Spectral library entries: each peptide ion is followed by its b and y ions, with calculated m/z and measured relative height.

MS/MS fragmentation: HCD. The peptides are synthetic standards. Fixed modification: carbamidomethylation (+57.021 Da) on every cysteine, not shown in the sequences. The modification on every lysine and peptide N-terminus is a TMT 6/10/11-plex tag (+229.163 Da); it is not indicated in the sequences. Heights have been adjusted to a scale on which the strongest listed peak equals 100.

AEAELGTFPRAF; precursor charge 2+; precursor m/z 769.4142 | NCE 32
166.0863 <4> y1
301.2073 <38> b1
430.2499 <58> b2
490.2773 <36> y4
501.2870 <28> b3
630.3297 <98> b4
637.3456 <37> y5
651.3562 <100> b10 2+
686.8748 <44> b11 2+
738.3933 <17> y6
743.4137 <52> b5
795.4148 <52> y7
800.4351 <42> b6
901.4828 <80> b7
908.4988 <83> y8
1037.5415 <24> y9
1048.5513 <75> b8
1108.5786 <82> y10
1145.6040 <6> b9
1237.6212 <65> y11

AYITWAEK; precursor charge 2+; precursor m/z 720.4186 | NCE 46
301.2073 <100> b1
376.2757 <23> y1
464.2707 <76> b2
505.3183 <11> y2
576.3555 <18> y3
577.3547 <28> b3
678.4024 <17> b4
762.4348 <6> y4
863.4824 <4> y5
864.4817 <3> b5
935.5188 <1> b6

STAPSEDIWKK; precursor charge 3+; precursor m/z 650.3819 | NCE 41
317.2022 <49> b1
367.2704 <10> y2 2+
376.2757 <72> y1
418.2499 <74> b2
460.3101 <21> y3 2+
489.2870 <98> b3
516.8521 <71> y4 2+
574.3656 <11> y5 2+
586.3398 <3> b4
638.8869 <3> y6 2+
673.3718 <15> b5
682.4030 <4> y7 2+
730.9293 <52> y8 2+
733.5336 <27> y2
766.4479 <12> y9 2+
787.4349 <8> b10 2+
802.4144 <14> b6
816.9717 <5> y10 2+
917.4413 <100> b7
919.6129 <23> y3
1030.5254 <21> b8
1147.7240 <6> y5
1216.6047 <7> b9
1276.7666 <3> y6
1363.7986 <5> y7
1460.8513 <12> y8

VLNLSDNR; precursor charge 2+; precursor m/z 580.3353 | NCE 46
175.1190 <44> y1
289.1619 <100> y2
329.2386 <48> b1
404.1888 <3> y3
442.3227 <30> b2
491.2209 <4> y4
556.3656 <51> b3
604.3049 <4> y5
669.4497 <7> b4
718.3478 <4> y6
756.4817 <2> b5
831.4319 <6> y7
871.5087 <5> b6

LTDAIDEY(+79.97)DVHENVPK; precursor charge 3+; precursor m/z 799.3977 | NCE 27
343.2543 <7> b1
376.2757 <6> y1
444.3019 <2> b2
473.3285 <100> y2
476.7743 <43> y6 2+
526.3085 <31> y7 2+
559.3289 <17> b3
572.3969 <12> y3
583.8220 <3> y8 2+
630.3660 <4> b4
686.4398 <24> y4
705.3368 <6> y9 2+
743.4501 <9> b5
769.8581 <10> y10 2+
791.3554 <36> b11 2+
815.4824 <25> y5
827.3716 <5> y11 2+
855.8767 <27> b12 2+
858.4770 <10> b6
912.8982 <24> b13 2+
919.4322 <8> y13 2+
952.5413 <6> y6
962.4324 <36> b14 2+
976.9456 <1> y14 2+
987.5196 <4> b7
1027.4695 <2> y15 2+
1345.5762 <13> b9
1444.6447 <10> b10

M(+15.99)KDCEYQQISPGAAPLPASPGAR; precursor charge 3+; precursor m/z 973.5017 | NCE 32
175.1190 <5> y1
328.1797 <6> y7 2+
377.2056 <1> b1
400.2303 <11> y4
425.2489 <10> b3 2+
433.2481 <2> y9 2+
468.7667 <1> y10 2+
487.2623 <5> y5
505.2642 <1> b4 2+
558.2994 <2> y6
569.7855 <9> b5 2+
581.3224 <14> y13 2+
624.8384 <5> y14 2+
651.3171 <11> b6 2+
655.3522 <39> y7
715.3464 <37> b7 2+
768.4363 <5> y8
779.3757 <95> b8 2+
835.9178 <43> b9 2+
849.4904 <4> b3
865.4890 <82> y9
879.4338 <44> b10 2+
927.9601 <1> b11 2+
936.5261 <23> y10
956.4709 <6> b12 2+
991.9894 <7> b13 2+
1007.5632 <8> y11
1027.5081 <9> b14 2+
1064.5847 <16> y12
1132.5764 <2> b16 2+
1138.5637 <3> b5
1161.6375 <100> y13
1248.6696 <68> y14
1271.6497 <1> y22 2+
1301.6271 <4> b6
1361.7535 <17> y15
1372.6930 <1> b22 2+
1429.6855 <4> b7
1489.8121 <6> y16
1557.7441 <4> b8
1617.8707 <2> y17
1670.8282 <3> b9
1757.8602 <3> b10

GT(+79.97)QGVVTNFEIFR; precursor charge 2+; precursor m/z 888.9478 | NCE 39
175.1190 <100> y1
287.1917 <59> b1
322.1874 <26> y2
435.2714 <76> y3
468.2057 <14> b2
564.3140 <12> y4
711.3824 <17> y5
752.3541 <31> b5
825.4254 <19> y6
851.4225 <20> b6
926.4730 <30> y7
1025.5415 <44> y8
1124.6099 <12> y9
1181.6313 <45> y10
1309.6899 <62> y11

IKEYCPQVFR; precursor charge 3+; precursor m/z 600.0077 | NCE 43
175.1190 <100> y1
322.1874 <15> y2
323.6872 <2> y5 2+
343.2543 <28> b1
350.7597 <13> b2 2+
415.2810 <71> b3 2+
421.2558 <11> y3
496.8127 <55> b4 2+
549.3143 <6> y4
576.8280 <68> b5 2+
625.3544 <4> b6 2+
646.3671 <33> y5
689.3837 <19> b7 2+
700.5121 <2> b2
728.3845 <11> y9 2+
806.3978 <11> y6
812.4521 <3> b9 2+
829.5547 <4> b3
969.4611 <13> y7
992.6181 <2> b4
1098.5037 <7> y8
1152.6487 <2> b5

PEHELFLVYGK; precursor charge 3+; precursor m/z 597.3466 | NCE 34
297.1659 <11> b3 2+
298.6839 <2> y3 2+
361.6872 <73> b4 2+
376.2757 <9> y1
418.2292 <100> b5 2+
433.2972 <44> y2
456.2656 <4> b2
491.7634 <86> b6 2+
548.3054 <20> b7 2+
593.3245 <8> b3
596.3605 <77> y3
695.4290 <27> y4
722.3671 <12> b4
808.5130 <9> y5
835.4511 <9> b5
955.5814 <4> y6
982.5195 <7> b6
1095.6036 <3> b7

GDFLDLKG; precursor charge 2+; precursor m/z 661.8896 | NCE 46
287.1917 <9> b1
402.2186 <88> b2
433.2972 <16> y2
546.3813 <32> y3
549.2870 <35> b3
661.4082 <18> y4
662.3711 <16> b4
774.4922 <6> y5
777.3980 <100> b5
890.4821 <8> b6
921.5607 <12> y6

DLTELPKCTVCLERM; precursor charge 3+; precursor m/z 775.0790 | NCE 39
150.0583 <6> y1
306.1594 <30> y2
345.1971 <100> b1
435.2020 <5> y3
458.2812 <34> b2
548.2861 <7> y4
559.3289 <31> b3
628.3867 <16> b7 2+
688.3715 <97> b4
708.3168 <6> y5
708.4020 <7> b8 2+
758.9259 <18> b9 2+
761.8907 <27> y10 2+
801.4556 <45> b5
807.3851 <6> y6
808.4601 <15> b10 2+
818.4327 <11> y11 2+
882.9540 <4> y12 2+
888.4755 <11> b11 2+
908.4329 <8> y7
933.4779 <7> y13 2+
945.0175 <2> b12 2+
990.0199 <4> y14 2+
1009.5388 <8> b13 2+
1068.4635 <11> y8
1522.7742 <12> y10

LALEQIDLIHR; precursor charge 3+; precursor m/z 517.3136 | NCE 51
156.5926 <1> y2 2+
175.1190 <36> y1
312.1779 <13> y2
343.2543 <59> b1
414.2914 <100> b2
425.2619 <9> y3
527.3754 <40> b3
538.3460 <14> y4
653.3729 <10> y5
656.4180 <20> b4
766.4570 <2> y6
784.4766 <3> b5

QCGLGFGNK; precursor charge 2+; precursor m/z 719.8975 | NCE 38
358.2288 <100> b1
376.2757 <68> y1
518.2595 <43> b2
547.3401 <63> y3
575.2809 <48> b3
688.3650 <59> b4
694.4086 <28> y4
745.3864 <47> b5
751.4300 <83> y5
892.4548 <27> b6
921.5355 <38> y7
949.4763 <12> b7
1063.5193 <23> b8
1081.5662 <65> y8

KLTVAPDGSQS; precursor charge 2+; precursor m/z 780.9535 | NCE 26
234.1084 <7> y2
321.1405 <2> y3
378.1619 <1> y4
486.3363 <41> b5 2+
493.1889 <2> y5
534.8627 <6> b6 2+
587.4281 <6> b1
590.2416 <63> y6
592.3762 <100> b7 2+
620.8869 <15> b8 2+
661.2787 <20> y7
664.4030 <29> b9 2+
700.5121 <6> b2
728.4322 <60> b10 2+
760.3472 <1> y8
801.5599 <9> b3
900.6282 <27> b4
971.6653 <60> b5
974.4789 <1> y10
1183.7451 <4> b7
1240.7666 <3> b8
1327.7986 <4> b9